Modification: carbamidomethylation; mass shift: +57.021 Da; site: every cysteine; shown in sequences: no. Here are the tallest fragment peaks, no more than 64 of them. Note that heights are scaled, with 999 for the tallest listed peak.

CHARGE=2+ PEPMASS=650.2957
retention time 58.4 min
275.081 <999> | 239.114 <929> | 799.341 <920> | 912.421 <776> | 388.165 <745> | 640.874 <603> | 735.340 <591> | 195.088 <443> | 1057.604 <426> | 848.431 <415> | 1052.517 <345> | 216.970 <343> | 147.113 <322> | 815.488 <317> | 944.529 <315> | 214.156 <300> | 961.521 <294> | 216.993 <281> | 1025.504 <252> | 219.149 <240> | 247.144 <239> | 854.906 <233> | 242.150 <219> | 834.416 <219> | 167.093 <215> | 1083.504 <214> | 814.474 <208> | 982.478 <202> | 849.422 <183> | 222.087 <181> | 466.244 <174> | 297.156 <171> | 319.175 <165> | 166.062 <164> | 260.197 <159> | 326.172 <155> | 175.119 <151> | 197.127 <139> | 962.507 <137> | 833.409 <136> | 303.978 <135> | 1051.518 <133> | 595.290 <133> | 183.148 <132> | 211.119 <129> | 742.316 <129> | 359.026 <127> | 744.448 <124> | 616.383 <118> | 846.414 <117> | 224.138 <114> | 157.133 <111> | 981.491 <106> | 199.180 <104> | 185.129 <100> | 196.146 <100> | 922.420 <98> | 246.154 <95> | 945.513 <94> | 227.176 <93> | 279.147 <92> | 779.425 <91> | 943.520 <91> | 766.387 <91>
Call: NCLLGM[+15.9949]EFSGR (0.99)
PTMs: oxidation on M6 | Chemical formula: C53H86N16O18S2 | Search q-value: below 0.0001 | Protein: Fatty acid synthase (FASN, Q71SP7) | Organism: Bos taurus | Measured neutral mass: 1298.577 Da
Assigned peaks:
* 175.119 = y1
* 319.175 = y3
* 466.244 = y4
* 595.290 = y5
* 742.316 = y6
* 799.341 = y7
* 912.421 = y8
* 1025.504 = y9
* 275.081 = b2
* 388.165 = b3
* 735.340 = y7-CH4SO
* 848.431 = y8-CH4SO

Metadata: organism=Bos taurus. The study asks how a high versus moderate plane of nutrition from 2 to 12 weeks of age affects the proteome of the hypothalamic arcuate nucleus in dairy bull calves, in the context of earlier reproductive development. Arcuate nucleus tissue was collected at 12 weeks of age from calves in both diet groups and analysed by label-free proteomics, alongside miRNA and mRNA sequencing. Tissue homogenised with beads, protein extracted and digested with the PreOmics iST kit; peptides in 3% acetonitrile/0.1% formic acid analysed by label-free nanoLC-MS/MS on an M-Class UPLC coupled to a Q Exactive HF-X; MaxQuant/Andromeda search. Sample conditions: material: hypothalamic arcuate nucleus. Proteins were cut into peptides with trypsin. Fragmented by HCD.